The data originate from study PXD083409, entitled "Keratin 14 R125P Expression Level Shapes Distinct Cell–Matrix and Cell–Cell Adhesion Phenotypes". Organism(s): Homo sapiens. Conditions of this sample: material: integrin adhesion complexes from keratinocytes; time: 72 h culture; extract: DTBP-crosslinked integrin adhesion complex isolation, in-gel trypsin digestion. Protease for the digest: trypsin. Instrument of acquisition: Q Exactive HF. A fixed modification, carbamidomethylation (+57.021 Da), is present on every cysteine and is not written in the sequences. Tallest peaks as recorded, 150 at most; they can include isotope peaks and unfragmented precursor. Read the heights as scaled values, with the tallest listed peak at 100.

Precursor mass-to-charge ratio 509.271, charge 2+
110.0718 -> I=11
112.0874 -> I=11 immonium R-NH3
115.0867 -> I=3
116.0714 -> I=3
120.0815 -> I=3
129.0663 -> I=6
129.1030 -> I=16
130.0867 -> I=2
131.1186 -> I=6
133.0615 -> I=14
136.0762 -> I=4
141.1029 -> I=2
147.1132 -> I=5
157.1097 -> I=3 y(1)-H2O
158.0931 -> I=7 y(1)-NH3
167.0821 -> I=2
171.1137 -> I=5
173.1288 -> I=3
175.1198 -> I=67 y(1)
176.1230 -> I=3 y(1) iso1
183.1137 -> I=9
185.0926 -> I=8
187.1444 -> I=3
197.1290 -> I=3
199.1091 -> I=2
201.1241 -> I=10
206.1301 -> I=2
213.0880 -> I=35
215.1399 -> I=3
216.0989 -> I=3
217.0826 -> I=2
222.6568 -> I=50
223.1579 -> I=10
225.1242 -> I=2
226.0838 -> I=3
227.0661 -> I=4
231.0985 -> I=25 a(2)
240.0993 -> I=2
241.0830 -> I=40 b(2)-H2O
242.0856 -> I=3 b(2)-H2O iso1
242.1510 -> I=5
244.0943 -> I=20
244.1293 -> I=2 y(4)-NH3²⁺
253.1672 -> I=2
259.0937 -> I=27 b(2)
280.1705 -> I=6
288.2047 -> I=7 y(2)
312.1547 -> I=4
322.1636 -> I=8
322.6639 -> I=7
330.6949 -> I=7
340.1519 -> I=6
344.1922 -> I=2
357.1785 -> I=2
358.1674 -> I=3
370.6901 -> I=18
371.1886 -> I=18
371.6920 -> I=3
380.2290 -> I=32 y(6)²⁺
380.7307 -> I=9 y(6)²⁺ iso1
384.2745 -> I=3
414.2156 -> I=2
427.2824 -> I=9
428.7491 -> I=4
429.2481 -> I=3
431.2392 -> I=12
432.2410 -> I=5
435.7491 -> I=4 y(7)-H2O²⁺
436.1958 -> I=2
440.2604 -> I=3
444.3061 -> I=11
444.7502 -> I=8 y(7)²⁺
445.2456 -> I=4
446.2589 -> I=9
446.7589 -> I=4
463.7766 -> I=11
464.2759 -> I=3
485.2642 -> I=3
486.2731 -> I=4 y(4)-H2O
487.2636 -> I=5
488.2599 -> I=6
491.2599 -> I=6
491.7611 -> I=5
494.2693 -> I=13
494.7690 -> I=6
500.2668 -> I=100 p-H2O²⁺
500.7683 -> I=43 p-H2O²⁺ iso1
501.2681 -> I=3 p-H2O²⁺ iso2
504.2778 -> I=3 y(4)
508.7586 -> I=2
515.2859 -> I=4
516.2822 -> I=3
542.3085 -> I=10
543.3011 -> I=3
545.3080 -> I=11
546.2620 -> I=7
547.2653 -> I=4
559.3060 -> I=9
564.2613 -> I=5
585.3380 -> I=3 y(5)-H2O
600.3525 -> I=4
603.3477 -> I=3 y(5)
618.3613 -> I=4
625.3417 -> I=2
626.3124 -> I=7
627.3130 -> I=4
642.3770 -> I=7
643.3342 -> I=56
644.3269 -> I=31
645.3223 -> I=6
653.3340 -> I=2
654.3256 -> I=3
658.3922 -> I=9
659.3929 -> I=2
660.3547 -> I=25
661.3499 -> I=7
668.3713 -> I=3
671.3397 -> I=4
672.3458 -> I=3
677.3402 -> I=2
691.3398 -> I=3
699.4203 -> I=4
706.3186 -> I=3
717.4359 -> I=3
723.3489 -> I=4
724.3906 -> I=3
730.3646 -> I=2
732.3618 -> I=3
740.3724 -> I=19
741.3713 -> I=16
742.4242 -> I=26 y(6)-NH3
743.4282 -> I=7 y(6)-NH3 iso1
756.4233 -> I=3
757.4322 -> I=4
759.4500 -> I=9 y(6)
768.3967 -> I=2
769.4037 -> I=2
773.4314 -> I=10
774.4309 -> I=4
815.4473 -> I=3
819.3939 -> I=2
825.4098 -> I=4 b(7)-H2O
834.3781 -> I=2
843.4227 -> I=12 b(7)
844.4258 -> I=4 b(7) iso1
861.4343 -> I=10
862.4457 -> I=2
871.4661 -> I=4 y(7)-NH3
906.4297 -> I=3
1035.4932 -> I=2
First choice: EERVSELR (confidence 0.98)
Calculated monoisotopic mass: 1016.5251 Da
Matched intensity: 36%
Bonds covered: 6 of 7
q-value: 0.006
Protein: Gamma-aminobutyric acid type B receptor subunit 1 (GABBR1, Q9UBS5)
Location: 906-913
Protein's organism: Homo sapiens